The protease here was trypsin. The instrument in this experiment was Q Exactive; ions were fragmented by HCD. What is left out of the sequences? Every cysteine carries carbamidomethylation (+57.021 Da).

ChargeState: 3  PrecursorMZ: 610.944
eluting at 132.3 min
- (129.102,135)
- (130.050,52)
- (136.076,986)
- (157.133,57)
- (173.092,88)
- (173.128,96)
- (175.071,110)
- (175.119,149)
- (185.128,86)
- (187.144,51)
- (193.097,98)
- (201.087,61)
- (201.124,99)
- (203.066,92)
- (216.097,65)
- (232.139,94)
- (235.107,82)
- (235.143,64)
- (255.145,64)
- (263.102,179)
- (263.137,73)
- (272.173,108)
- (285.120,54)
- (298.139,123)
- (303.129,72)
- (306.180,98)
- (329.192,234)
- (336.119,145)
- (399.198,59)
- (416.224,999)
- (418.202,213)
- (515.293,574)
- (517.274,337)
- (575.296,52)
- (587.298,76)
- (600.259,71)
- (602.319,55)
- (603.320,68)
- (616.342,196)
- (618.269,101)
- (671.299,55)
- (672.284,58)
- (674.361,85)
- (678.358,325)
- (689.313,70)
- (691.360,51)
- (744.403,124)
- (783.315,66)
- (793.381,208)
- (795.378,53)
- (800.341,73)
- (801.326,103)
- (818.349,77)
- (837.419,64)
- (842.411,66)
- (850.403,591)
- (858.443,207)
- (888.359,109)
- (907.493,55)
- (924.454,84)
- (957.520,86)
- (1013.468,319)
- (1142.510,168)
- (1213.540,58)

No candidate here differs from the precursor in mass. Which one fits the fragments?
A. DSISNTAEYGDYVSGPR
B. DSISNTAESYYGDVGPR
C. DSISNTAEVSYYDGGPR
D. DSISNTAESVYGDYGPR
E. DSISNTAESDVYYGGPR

A, namely DSISNTAEYGDYVSGPR. b and y ions matched: 15 for A, 10 for B, 10 for C, 10 for D and 10 for E.

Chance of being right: 0.99
Fragment annotation: [(175.119, "y1"), (272.173, "y2"), (329.192, "y3"), (416.224, "y4"), (515.293, "y5"), (678.358, "y6"), (793.381, "y7"), (850.403, "y8"), (1013.468, "y9"), (1142.510, "y10"), (1213.540, "y11"), (203.066, "b2"), (618.269, "b6"), (689.313, "b7"), (818.349, "b8"), (255.145, "y2-NH3"), (399.198, "y4-NH3"), (298.139, "b3-H2O"), (600.259, "b6-H2O"), (671.299, "b7-H2O"), (672.284, "b7-NH3"), (800.341, "b8-H2O"), (801.326, "b8-NH3"), (175.071, "a2"), (173.092, "int TA"), (173.128, "int SI-CO"), (201.087, "int AE"), (201.124, "int SI"), (216.097, "int NT"), (235.143, "int YV-CO"), (263.137, "int YV"), (285.120, "int SNT-H2O"), (303.129, "int SNT"), (336.119, "int YGD"), (136.076, "immonium Y")]